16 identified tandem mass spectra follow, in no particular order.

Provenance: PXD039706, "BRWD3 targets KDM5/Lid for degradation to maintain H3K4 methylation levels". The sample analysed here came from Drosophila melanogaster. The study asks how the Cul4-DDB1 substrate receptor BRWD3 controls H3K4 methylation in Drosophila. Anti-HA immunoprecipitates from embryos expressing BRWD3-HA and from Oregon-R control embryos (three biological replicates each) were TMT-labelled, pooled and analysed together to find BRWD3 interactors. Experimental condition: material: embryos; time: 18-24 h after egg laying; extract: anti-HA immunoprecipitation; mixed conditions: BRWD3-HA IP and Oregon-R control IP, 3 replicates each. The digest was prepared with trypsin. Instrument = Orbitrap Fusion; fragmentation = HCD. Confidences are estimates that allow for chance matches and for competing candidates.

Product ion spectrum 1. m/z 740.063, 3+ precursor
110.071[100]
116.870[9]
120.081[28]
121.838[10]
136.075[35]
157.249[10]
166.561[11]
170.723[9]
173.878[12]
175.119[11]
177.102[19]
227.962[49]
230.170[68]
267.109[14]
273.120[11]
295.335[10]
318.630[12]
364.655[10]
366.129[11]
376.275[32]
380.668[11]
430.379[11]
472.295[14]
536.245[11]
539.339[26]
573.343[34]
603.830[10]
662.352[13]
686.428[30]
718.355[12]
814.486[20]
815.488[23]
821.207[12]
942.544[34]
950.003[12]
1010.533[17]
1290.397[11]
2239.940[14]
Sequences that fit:
  (tmt)-LETLQQHENEEVYK(tmt) (prob. 99%)
Fragment assignments: imm. H (110.071), imm. Y (136.075), intact tag (230.170), int HE (267.109), y1 (376.275), b2 (472.295), y2 (539.339), b3 (573.343), b4 (686.428), b5 (814.486), b6 (942.544), y6 (1010.533)

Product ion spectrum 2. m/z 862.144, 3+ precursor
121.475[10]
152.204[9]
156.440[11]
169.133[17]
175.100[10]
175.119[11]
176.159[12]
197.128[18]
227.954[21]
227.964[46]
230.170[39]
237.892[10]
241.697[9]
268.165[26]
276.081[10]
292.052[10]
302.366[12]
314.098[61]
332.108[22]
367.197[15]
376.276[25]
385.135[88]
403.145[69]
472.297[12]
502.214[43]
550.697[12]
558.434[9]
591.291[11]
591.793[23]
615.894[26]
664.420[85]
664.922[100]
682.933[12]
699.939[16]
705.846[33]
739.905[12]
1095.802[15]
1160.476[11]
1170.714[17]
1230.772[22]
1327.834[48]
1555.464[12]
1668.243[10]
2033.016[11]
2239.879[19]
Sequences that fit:
  (ac)-SDSAVATSASPVAAPPATVEK(tmt)K(tmt) (prob. 90%)
Fragment assignments: int PV-CO (169.133), int PV (197.128), intact tag (230.170), int PVA (268.165), b3-H2O (314.098), b3 (332.108), int PPAT (367.197), y1 (376.276), b4-H2O (385.135), b4 (403.145), b5 (502.214), y7++ (615.894), y8++ (664.420), y8++ 13C (664.922), y9++ (699.939), y7 (1230.772), y8 (1327.834)

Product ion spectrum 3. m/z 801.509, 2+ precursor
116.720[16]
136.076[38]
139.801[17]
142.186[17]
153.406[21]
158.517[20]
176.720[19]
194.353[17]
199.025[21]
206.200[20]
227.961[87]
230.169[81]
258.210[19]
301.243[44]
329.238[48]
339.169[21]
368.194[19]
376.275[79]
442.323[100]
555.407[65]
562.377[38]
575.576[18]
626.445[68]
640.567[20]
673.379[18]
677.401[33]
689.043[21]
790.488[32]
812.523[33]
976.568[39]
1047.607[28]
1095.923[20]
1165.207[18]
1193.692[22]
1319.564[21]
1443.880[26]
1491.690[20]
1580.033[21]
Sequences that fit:
  (tmt)-VLLAWIDSVK(tmt) (prob. 99%)
Fragment assignments: intact tag (230.169), a1 (301.243), b1 (329.238), y1 (376.275), b2 (442.323), b3 (555.407), y3 (562.377), b4 (626.445), y4 (677.401), y5 (790.488), b5 (812.523), y6 (976.568), y7 (1047.607)

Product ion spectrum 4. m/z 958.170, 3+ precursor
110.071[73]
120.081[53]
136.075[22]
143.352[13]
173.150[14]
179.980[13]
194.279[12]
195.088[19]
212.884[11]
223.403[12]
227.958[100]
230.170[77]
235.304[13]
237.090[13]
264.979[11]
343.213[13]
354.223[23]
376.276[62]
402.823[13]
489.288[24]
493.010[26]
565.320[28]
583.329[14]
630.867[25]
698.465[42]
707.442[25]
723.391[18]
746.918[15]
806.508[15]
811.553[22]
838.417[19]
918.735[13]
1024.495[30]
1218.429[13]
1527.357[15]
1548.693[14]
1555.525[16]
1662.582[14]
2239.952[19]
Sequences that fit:
  (tmt)-LNIHVGNTSLVDQVEWDMSEK(tmt) (prob. 90%)
Fragment assignments: imm. H (110.071), intact tag (230.170), b4++ (354.223), y1 (376.276), b7++ (489.288), b9++ (583.329), b10-H2O++ (630.867), b4 (707.442), y4 (723.391), b12++ (746.918), b5 (806.508), y5 (838.417), y6 (1024.495)

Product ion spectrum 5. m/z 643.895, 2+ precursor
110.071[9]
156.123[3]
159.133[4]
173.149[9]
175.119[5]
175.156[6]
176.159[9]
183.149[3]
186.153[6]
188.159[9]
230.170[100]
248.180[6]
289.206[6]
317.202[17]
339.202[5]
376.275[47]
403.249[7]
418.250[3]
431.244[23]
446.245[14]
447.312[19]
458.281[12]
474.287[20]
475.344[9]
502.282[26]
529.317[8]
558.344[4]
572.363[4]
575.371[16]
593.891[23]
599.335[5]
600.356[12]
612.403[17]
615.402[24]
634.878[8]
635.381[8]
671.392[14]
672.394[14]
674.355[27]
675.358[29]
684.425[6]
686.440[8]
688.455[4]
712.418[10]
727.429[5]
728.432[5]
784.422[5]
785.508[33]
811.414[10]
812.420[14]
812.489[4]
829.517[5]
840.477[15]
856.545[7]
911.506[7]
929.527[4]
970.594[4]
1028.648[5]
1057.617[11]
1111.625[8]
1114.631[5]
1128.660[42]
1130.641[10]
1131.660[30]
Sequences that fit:
  (tmt)-SNAPIQAK(tmt) (prob. 99%)
Fragment assignments: intact tag (230.170), a1 (289.206), b1 (317.202), int PIQ (339.202), y1 (376.275), a2 (403.249), b2 (431.244), y2 (447.312), a3 (474.287), b3 (502.282), y3-NH3 (558.344), y3 (575.371), b4 (599.335), parent-NH3++ (635.381), a5 (684.425), y4 (688.455), b5 (712.418), y5 (785.508), b6 (840.477), y6 (856.545), b7 (911.506), y7 (970.594)

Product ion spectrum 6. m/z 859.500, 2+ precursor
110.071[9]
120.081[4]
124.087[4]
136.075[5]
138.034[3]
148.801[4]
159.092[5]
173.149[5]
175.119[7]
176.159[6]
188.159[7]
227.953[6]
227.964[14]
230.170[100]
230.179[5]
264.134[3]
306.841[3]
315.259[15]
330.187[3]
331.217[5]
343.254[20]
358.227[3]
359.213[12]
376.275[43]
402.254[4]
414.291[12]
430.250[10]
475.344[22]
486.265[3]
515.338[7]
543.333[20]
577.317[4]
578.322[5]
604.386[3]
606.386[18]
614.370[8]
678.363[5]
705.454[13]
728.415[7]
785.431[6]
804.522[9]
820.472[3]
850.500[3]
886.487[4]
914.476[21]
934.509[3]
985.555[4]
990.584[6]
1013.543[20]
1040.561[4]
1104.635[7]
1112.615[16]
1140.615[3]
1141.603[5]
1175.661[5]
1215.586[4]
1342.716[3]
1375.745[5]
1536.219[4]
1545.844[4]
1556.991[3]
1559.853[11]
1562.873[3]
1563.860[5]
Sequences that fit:
  (tmt)-LAEANGEVVMVK(tmt) (prob. 99%)
Fragment assignments: intact tag (230.170), a1 (315.259), int VVM (330.187), b1 (343.254), y1 (376.275), b2 (414.291), y2 (475.344), a3 (515.338), b3 (543.333), y3 (606.386), b4 (614.370), y4 (705.454), b5 (728.415), b6 (785.431), y5 (804.522), parent-H2O++ (850.500), a7 (886.487), b7 (914.476), a8 (985.555), y7 (990.584), b8 (1013.543), y8 (1104.635), b9 (1112.615), y9 (1175.661), b11 (1342.716), y11 (1375.745)

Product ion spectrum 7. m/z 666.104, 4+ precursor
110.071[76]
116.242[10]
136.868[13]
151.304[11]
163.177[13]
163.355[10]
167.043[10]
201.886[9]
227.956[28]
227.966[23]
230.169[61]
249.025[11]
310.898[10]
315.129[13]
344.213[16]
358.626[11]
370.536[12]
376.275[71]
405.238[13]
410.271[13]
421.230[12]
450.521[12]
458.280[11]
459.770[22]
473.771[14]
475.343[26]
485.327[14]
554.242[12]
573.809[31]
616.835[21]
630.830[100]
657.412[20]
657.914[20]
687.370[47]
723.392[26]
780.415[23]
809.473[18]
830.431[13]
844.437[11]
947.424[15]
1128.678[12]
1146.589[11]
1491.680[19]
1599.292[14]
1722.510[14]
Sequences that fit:
  (tmt)-IDHTLHAENLANEEAANNVK(tmt) (prob. 90%)
Fragment assignments: imm. H (110.071), intact tag (230.169), int AEN (315.129), y1 (376.275), b5++ (405.238), b2 (458.280), b6++ (473.771), y2 (475.343), b8++ (573.809), b9++ (630.830), b10++ (687.370), b5 (809.473), b13++ (844.437)

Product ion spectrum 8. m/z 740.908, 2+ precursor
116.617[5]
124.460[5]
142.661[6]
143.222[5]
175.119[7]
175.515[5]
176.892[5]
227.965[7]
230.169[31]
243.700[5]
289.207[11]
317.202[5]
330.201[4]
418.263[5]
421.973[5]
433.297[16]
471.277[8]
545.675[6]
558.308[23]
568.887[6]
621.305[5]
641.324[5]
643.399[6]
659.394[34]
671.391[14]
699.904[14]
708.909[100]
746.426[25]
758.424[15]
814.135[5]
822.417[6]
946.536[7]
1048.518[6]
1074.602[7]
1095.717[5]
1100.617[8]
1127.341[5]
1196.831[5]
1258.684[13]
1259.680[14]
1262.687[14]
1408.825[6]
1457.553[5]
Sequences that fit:
  (tmt)-SM(ox)ASISPEGK(tmt) (prob. 99%)
Fragment assignments: intact tag (230.169), a1 (289.207), b1 (317.202), y2 (433.297), b3-CH4SO (471.277), b4-CH4SO (558.308), y4 (659.394), b5-CH4SO (671.391), parent-CH4SO++ (708.909), y5 (746.426), b6-CH4SO (758.424), b6 (822.417), y7 (946.536), b8 (1048.518), y9-CH4SO (1100.617)

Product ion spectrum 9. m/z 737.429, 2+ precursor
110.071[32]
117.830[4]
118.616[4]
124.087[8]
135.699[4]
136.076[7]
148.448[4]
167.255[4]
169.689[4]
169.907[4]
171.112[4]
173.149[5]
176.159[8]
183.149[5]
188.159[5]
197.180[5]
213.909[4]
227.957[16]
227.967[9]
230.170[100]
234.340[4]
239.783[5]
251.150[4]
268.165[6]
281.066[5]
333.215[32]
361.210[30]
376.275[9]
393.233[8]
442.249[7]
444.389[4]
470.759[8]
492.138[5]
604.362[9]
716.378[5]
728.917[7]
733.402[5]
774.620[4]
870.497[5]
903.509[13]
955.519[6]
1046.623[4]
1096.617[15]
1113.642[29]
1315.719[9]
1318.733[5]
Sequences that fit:
  (tmt)-MPLGLENK(tmt)N (prob. 95%)
Fragment assignments: intact tag (230.170), int PLG (268.165), a1 (333.215), b1 (361.210), y3 (604.362), y4-NH3 (716.378), parent-NH3++ (728.917), y4 (733.402), b6 (870.497), y6 (903.509), y8-NH3 (1096.617), y8 (1113.642)

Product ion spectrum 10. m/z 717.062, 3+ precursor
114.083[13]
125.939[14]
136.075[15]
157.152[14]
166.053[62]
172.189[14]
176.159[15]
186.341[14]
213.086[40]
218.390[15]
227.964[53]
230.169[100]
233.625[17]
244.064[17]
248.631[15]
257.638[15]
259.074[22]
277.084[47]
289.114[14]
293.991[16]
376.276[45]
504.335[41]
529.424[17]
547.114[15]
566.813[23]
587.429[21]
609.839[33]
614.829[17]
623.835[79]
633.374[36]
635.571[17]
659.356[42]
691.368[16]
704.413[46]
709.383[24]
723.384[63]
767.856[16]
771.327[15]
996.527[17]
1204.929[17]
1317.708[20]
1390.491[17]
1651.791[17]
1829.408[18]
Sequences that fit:
  (tmt)-K(tmt)AEEESNAQAEQK(tmt) (prob. 99%)
Fragment assignments: intact tag (230.169), y1 (376.276), y2 (504.335), b6++ (566.813), b1 (587.429), b7-H2O++ (614.829), b7++ (623.835), y3 (633.374), b8++ (659.356), y4 (704.413), b9++ (723.384), b8 (1317.708)

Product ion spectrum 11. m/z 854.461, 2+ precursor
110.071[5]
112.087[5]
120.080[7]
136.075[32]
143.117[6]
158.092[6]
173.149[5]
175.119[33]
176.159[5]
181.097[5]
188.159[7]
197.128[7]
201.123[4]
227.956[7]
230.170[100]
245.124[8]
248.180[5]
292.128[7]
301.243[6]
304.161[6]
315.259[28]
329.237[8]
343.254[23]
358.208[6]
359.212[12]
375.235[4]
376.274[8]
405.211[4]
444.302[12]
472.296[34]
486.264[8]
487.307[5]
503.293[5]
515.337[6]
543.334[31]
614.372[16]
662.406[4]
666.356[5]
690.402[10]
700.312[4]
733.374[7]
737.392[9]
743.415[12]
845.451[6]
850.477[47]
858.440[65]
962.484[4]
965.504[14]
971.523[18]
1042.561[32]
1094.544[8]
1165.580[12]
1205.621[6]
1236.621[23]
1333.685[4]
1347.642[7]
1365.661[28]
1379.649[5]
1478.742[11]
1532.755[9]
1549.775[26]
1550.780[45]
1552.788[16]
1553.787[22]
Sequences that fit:
  (tmt)-IEAAEDIAYQLSR (prob. 99%)
Fragment assignments: imm. R-NH3 (112.087), imm. Y (136.075), y1-NH3 (158.092), y1 (175.119), int LS (201.123), intact tag (230.170), y2-NH3 (245.124), int YQ (292.128), a1 (315.259), b1 (343.254), y3-NH3 (358.208), y3 (375.235), int YQL (405.211), a2 (444.302), b2 (472.296), y4-NH3 (486.264), y4 (503.293), a3 (515.337), b3 (543.334), b4 (614.372), y5 (666.356), y6 (737.392), b5 (743.415), parent-H2O++ (845.451), y7 (850.477), b6 (858.440), y8 (965.504), b7 (971.523), b8 (1042.561), y9 (1094.544), y10 (1165.580), b9 (1205.621), y11 (1236.621), b10 (1333.685), y12-H2O (1347.642), y12 (1365.661)

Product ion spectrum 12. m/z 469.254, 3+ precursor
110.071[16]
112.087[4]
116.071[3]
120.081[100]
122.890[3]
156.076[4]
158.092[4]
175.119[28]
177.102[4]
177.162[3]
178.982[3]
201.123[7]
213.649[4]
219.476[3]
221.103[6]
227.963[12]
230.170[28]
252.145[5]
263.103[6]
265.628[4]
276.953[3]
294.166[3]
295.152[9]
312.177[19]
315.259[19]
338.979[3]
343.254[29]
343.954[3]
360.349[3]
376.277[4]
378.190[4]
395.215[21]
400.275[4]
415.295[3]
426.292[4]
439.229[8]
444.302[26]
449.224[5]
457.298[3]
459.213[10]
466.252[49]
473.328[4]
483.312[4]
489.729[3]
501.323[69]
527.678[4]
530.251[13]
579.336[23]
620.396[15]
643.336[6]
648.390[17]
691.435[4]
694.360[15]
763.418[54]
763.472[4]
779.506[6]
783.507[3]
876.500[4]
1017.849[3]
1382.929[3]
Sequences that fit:
  (tmt)-ITGFDLAM(ox)HR (prob. 99%)
Fragment assignments: imm. H (110.071), imm. R-NH3 (112.087), imm. F (120.081), y1-NH3 (158.092), y1 (175.119), intact tag (230.170), int FD (263.103), y4++ (265.628), y2-H2O (294.166), y2-NH3 (295.152), y2 (312.177), a1 (315.259), b1 (343.254), y3-CH4SO (395.215), b2-H2O (426.292), b2 (444.302), y3 (459.213), y4-CH4SO (466.252), a3 (473.328), b3-H2O (483.312), b3 (501.323), y4 (530.251), y5-CH4SO (579.336), a4 (620.396), y5 (643.336), b4 (648.390), y6-CH4SO (694.360), b5 (763.418), b6 (876.500)

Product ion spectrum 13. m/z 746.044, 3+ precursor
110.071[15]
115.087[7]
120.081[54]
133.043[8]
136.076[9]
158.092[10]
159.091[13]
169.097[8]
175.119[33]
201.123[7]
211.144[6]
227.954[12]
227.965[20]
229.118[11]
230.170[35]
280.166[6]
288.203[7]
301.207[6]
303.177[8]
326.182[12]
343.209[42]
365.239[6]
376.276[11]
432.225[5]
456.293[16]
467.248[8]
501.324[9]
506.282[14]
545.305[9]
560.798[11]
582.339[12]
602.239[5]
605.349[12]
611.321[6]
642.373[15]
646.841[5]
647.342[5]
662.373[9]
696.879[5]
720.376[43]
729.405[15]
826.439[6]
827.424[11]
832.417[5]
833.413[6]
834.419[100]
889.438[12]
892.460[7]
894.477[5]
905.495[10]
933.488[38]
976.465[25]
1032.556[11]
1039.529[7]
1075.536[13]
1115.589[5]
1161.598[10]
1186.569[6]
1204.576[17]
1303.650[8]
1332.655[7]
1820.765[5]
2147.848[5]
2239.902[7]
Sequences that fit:
  (tmt)-EFVDNVVEVSC(cam)SWIPAR (prob. 99%)
Fragment assignments: imm. F (120.081), imm. C(cam) (133.043), y1-NH3 (158.092), imm. W (159.091), int PA (169.097), y1 (175.119), int VE-CO (201.123), int IP (211.144), int VE (229.118), intact tag (230.170), y3-NH3 (326.182), y3 (343.209), y4 (456.293), b2 (506.282), b3 (605.349), y5 (642.373), b4 (720.376), y6 (729.405), b5 (834.419), y7 (889.438), a6 (905.495), b6 (933.488), y8 (976.465), b7 (1032.556), y9 (1075.536), b8 (1161.598), y10-H2O (1186.569), y10 (1204.576), y11 (1303.650)

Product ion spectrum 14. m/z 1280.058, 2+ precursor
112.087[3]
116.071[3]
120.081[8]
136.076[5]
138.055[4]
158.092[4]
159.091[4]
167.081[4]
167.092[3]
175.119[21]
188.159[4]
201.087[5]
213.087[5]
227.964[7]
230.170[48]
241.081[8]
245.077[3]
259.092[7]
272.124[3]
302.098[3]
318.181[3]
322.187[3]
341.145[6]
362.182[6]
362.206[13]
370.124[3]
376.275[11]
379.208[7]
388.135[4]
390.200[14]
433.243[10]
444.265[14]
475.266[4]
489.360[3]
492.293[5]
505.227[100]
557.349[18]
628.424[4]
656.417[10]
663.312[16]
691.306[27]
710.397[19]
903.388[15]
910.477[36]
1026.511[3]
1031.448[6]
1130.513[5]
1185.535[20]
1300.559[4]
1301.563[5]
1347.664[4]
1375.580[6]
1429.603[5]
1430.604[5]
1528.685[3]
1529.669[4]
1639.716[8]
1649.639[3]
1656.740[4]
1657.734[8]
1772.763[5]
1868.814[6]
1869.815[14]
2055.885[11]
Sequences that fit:
  (tmt)-C(cam)DWPDQVEDC(cam)DAEAFLGFR (prob. 99%)
Fragment assignments: imm. R-NH3 (112.087), imm. F (120.081), y1-NH3 (158.092), imm. W (159.091), y1 (175.119), int AE (201.087), int PD (213.087), intact tag (230.170), int ED (245.077), int AEA (272.124), int FLG (318.181), y2 (322.187), int PDQ (341.145), y3-NH3 (362.182), a1 (362.206), y3 (379.208), b1 (390.200), y4-NH3 (475.266), y4 (492.293), b2 (505.227), a3 (663.312), b3 (691.306), y6 (710.397), b5 (903.388), y8 (910.477), b6 (1031.448), b7 (1130.513), y10 (1185.535), y11 (1300.559), y11 13C (1301.563), y12 (1429.603), y12 13C (1430.604), y13 (1528.685), y14-NH3 (1639.716), b11 (1649.639), y14 (1656.740), y14 13C (1657.734), y16 (1868.814)

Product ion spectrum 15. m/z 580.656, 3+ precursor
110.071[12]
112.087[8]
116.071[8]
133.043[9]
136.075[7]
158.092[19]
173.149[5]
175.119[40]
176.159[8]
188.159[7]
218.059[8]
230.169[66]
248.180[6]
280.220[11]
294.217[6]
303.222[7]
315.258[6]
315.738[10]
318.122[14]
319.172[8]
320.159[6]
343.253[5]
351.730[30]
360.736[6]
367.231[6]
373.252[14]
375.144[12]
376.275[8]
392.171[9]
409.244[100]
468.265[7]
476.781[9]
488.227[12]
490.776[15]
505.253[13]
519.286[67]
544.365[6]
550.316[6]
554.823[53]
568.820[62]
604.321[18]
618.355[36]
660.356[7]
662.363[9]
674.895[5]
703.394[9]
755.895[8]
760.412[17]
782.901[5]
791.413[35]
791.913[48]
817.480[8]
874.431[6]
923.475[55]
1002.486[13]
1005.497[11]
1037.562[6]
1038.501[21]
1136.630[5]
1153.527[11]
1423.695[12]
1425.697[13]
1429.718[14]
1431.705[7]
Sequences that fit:
  (tmt)-K(tmt)DDYGVVLGC(cam)R (prob. 99%)
Fragment assignments: imm. R-NH3 (112.087), imm. C(cam) (133.043), imm. Y (136.075), y1-NH3 (158.092), y1 (175.119), int GC(cam) (218.059), intact tag (230.169), b1++ (294.217), y2-NH3 (318.122), int YGV (320.159), b2++ (351.730), y3-NH3 (375.144), y3 (392.171), b3++ (409.244), y4-NH3 (488.227), b4++ (490.776), y4 (505.253), b5++ (519.286), b6++ (568.820), y5 (604.321), b7++ (618.355), b8++ (674.895), y6 (703.394), y7 (760.412), b3 (817.480), y8 (923.475), b5 (1037.562), y9 (1038.501), b6 (1136.630), y10 (1153.527)

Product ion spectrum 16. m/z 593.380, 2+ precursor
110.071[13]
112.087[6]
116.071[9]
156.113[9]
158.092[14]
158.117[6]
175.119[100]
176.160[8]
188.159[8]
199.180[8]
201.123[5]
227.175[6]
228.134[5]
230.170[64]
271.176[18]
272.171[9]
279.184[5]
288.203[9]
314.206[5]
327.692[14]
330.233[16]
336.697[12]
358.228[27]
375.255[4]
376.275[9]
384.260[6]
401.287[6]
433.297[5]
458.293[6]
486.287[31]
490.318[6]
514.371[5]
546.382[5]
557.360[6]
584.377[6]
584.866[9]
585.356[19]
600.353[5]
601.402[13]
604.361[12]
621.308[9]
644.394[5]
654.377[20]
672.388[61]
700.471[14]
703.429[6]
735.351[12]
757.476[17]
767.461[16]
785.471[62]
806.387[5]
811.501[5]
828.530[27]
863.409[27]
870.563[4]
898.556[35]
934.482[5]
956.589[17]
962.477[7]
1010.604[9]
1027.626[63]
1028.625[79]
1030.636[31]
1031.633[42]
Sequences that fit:
  (tmt)-QQVSLLIR (prob. 99%)
Fragment assignments: imm. R-NH3 (112.087), y1-NH3 (158.092), y1 (175.119), int LL-CO (199.180), int SL (201.123), int LL (227.175), int QV (228.134), intact tag (230.170), y2-NH3 (271.176), y2 (288.203), int SLL (314.206), a1 (330.233), b1 (358.228), y3-NH3 (384.260), y3 (401.287), a2 (458.293), b2 (486.287), y4 (514.371), a3 (557.360), parent-H2O++ (584.377), parent-NH3++ (584.866), b3 (585.356), y5 (601.402), a4 (644.394), b4-H2O (654.377), b4 (672.388), y6 (700.471), a5 (757.476), b5-H2O (767.461), b5 (785.471), y7-NH3 (811.501), y7 (828.530), a6 (870.563), b6 (898.556)